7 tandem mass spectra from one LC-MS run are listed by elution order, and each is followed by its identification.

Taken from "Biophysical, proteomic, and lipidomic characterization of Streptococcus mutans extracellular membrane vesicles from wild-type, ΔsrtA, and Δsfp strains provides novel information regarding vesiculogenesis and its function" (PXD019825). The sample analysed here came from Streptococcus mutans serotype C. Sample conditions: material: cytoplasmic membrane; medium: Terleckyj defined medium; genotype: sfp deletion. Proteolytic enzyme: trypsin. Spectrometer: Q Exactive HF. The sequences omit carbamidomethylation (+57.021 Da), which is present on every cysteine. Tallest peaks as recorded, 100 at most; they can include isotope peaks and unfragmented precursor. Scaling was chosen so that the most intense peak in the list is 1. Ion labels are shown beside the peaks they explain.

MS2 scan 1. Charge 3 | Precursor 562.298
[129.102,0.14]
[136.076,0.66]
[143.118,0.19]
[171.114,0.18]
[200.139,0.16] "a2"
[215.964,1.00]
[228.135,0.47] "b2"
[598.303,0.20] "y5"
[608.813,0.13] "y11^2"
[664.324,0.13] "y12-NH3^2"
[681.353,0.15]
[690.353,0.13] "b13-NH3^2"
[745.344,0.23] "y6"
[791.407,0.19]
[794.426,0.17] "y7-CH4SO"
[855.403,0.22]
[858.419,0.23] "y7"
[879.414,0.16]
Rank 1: INLQGTTVLM(ox)ATHNR, 0.90
Chemical formula: C70H121N23O23S | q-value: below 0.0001 | Precursor neutral mass: 1683.872 Da

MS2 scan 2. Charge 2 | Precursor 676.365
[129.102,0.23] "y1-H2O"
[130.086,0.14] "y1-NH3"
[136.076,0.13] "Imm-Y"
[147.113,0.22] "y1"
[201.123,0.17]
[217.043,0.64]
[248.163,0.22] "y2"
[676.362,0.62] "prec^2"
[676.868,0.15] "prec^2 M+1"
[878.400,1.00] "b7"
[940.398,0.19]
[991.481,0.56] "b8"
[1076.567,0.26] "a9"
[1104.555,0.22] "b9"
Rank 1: RLENYSDLLTK, 0.90
Chemical formula: C59H98N16O20 | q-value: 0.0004 | Precursor neutral mass: 1350.715 Da

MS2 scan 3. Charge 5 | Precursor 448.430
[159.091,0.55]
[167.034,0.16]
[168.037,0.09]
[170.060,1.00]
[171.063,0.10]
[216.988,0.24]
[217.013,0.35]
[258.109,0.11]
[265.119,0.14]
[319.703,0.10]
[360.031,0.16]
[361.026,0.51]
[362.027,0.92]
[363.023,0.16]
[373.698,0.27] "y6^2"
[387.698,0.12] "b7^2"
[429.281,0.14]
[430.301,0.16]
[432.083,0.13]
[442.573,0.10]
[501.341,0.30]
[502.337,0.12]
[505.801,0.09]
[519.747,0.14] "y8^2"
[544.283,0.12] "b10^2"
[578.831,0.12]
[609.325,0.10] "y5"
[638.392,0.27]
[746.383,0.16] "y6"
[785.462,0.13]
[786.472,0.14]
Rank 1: LLHEHGSLEAIYEHIDSFK, 0.90
Chemical formula: C102H152N26O31 | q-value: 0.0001 | Precursor neutral mass: 2237.114 Da

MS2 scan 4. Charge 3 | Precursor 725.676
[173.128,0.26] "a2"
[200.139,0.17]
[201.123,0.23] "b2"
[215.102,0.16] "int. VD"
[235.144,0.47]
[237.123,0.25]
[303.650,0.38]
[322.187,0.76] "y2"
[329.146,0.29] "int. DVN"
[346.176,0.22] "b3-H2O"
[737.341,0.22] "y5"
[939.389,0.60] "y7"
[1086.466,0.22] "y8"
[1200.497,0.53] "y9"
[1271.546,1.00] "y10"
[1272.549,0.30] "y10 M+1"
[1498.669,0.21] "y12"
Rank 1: VTYVDVNIANFSDYHDFR, 0.90
Chemical formula: C99H139N25O31 | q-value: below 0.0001 | Precursor neutral mass: 2174.006 Da

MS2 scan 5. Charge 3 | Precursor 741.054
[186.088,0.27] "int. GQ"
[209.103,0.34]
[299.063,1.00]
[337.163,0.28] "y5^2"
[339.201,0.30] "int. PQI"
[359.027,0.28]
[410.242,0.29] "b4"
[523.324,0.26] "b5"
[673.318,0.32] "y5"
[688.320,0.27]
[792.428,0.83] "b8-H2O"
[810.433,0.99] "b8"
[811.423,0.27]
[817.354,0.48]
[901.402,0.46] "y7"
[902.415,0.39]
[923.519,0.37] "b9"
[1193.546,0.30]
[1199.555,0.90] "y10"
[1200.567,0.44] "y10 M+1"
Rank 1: APQIIASELVGQINNSYFEK, 0.90
Chemical formula: C100H157N25O32 | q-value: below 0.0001 | Precursor neutral mass: 2220.140 Da

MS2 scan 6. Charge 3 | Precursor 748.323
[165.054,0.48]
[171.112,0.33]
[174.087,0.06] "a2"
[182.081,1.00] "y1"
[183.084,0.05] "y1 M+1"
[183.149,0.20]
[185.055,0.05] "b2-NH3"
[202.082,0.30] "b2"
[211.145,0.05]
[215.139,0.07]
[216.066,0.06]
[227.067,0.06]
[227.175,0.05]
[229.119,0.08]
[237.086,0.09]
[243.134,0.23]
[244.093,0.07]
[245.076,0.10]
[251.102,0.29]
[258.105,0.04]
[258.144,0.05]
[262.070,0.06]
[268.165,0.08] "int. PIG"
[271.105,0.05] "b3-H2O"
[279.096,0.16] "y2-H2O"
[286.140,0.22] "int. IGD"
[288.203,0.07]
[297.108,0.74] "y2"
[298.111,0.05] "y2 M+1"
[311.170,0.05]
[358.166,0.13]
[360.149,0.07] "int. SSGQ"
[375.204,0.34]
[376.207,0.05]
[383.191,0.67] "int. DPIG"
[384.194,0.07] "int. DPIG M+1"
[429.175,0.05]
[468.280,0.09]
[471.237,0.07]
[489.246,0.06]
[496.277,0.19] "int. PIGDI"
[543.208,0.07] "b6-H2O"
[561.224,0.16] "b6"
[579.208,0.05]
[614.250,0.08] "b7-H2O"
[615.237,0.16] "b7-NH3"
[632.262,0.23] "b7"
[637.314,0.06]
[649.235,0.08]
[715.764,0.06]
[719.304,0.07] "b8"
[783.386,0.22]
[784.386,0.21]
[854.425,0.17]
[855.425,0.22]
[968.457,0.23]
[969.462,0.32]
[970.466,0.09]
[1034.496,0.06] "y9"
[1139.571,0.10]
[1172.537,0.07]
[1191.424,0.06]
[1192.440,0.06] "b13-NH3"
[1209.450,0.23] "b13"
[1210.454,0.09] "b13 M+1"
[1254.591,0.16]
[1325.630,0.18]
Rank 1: NSSSGQASSSSNDPIGDILEDY, 0.90
Chemical formula: C90H139N25O42 | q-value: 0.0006 | Precursor neutral mass: 2241.947 Da

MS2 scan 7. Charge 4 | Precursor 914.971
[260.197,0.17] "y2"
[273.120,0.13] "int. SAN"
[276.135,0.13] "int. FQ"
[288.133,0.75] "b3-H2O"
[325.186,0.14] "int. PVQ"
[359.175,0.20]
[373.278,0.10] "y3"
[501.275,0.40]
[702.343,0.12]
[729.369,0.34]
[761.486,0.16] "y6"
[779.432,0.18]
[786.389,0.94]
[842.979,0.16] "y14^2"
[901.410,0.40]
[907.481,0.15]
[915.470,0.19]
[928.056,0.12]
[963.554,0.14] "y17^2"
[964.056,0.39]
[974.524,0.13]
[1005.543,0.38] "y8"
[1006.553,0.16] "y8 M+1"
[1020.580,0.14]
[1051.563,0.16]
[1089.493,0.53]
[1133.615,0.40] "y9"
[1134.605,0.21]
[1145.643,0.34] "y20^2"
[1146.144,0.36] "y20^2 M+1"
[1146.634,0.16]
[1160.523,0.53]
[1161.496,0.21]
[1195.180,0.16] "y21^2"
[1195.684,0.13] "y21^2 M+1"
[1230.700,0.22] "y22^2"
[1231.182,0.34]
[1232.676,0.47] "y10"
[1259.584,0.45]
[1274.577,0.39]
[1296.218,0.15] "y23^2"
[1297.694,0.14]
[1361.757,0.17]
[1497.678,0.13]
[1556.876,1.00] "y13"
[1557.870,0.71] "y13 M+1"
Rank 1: FSANSDDSELMAVNHLAGIKPVQVQEDLFQLIK, 0.90
Chemical formula: C162H258N42O52S | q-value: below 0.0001 | Precursor neutral mass: 3655.855 Da